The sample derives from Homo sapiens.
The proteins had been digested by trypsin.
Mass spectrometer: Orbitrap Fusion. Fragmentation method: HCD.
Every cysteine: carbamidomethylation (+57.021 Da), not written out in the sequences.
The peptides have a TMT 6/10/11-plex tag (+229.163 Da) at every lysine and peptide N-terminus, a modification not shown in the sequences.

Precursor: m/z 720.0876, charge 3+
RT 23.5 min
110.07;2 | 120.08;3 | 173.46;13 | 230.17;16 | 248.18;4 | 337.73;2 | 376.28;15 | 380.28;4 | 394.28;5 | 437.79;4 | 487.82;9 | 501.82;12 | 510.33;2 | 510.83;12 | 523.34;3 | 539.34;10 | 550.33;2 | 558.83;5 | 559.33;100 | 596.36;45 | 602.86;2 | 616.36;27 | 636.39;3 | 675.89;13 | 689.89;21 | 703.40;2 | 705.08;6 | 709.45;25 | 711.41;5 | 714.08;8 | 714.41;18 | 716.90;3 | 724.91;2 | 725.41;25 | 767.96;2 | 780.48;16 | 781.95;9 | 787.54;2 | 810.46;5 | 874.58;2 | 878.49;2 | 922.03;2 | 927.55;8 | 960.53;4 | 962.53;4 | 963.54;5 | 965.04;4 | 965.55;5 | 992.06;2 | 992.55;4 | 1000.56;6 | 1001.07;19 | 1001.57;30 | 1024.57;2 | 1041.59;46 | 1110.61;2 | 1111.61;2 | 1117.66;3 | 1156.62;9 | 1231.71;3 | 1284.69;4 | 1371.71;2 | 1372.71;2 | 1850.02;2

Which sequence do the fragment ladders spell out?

Precursor neutral mass is 2157.241 Da (m/z 720.0876, charge state 3+).

y series from the C-terminal end, starting value H2O + H+ (19.018):
y1 376.28: +357.26 = K(+229.16)
y2 539.34: +163.06 = Y
y3 596.36: +57.02 = G
y4 709.45: +113.09 = L/I
y5 780.48: +71.03 = A
y6 927.55: +147.07 = F
y7 1041.59: +114.04 = N
y8 1156.62: +115.03 = a gap consistent with D
y9 1284.69: +128.07 = Q
y10 1371.71: +87.02 = S
Subtracting the last y ion from MH+: 786.54 = a stretch that the mass alone does not identify

b ions, from the N-terminus, starting at a proton (1.007):
b? 787.54: +786.53 = a stretch that the mass alone does not identify
b? 874.58: +87.04 = S
b? 1117.66: +243.08 = a gap consistent with D + Q, or E + N
b? 1231.71: +114.05 = N

From these steps alone: [gap 786.53]SQ[gap 115.03]NFALGYK. L stands for leucine or isoleucine, which have the same mass.

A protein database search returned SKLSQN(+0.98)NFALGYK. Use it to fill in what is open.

786.53 Da is (+229.16)-SK(+229.16)L, whose residues add up to 786.537.
115.03 Da is N(+0.98), whose residues add up to 115.027.
Total: 2157.240 Da calculated, 2157.241 Da from the precursor.

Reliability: near certain, 98%
What each peak is: 559.33 [b6++], 1041.59 [y7], 596.36 [y3], 616.36 [b7++], 709.45 [y4], 725.41 [b9++], 689.89 [b8++], 714.41 [parent-NH3+++], 780.48 [y5], 230.17 [tag ion], 376.28 [y1], 501.82 [b5++], 539.34 [y2], 781.95 [b10++], 1156.62 [y8], 927.55 [y6], 714.08 [parent-H2O+++], 810.46 [b11++], 394.28 [b3++], 437.79 [b4++], 1284.69 [y9], 1117.66 [b6], 1231.71 [b7], 716.90 [b9-NH3++], 120.08 [Imm-F], 1024.57 [y7-NH3], 550.33 [b6-H2O++], 787.54 [b3], 874.58 [b4], 337.73 [b2++], 1372.71 [y10 13C], 1371.71 [y10]